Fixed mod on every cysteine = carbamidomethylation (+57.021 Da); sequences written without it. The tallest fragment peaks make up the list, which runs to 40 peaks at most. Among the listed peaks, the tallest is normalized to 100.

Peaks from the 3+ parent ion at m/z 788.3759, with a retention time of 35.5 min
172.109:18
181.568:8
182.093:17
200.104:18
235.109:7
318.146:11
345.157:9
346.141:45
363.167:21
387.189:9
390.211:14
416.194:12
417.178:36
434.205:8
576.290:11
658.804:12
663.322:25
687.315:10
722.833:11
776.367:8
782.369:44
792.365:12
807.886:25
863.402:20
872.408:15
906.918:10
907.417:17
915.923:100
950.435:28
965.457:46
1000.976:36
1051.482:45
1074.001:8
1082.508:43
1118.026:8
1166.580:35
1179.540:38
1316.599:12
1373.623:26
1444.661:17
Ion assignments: 172.109 a2, 182.093 b2-H2O, 200.104 b2, 235.109 AY internal, 345.157 b3-H2O, 346.141 b3-NH3, 363.167 b3, 387.189 SEK[Acetyl] internal, 390.211 y4, 416.194 b4-H2O, 417.178 b4-NH3, 434.205 b4, 576.290 y5, 658.804 y12^2+, 663.322 y6, 687.315 y13^2+, 722.833 y14^2+, 782.369 prec-H2O^3+, 792.365 y7, 807.886 y15^2+, 863.402 y8, 872.408 y16^2+, 906.918 y17-H2O^2+, 907.417 y17-NH3^2+, 915.923 y17^2+, 950.435 y9, 965.457 y18^2+, 1000.976 y19^2+, 1051.482 y10, 1074.001 y20-NH3^2+, 1082.508 y20^2+, 1118.026 y21^2+, 1179.540 y11, 1316.599 y12, 1373.623 y13, 1444.661 y14
Match: QAYAVSEK[Acetyl]AGHQTSAESWGTGR
Match confidence: 0.99
Modified residues: acetylation on K8 | Theoretical neutral mass: 2362.0938 Da | Mass error: +5.1 ppm | Explained intensity: 93% | Bond coverage: 18 of 21 | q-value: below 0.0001

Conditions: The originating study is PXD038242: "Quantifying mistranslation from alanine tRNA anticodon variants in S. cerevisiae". The sample comes from Saccharomyces cerevisiae. Experimental condition: material: cells; medium: medium lacking leucine and uracil. Protein cleavage by trypsin. Fragmentation was carried out by HCD, with Orbitrap Eclipse as the instrument.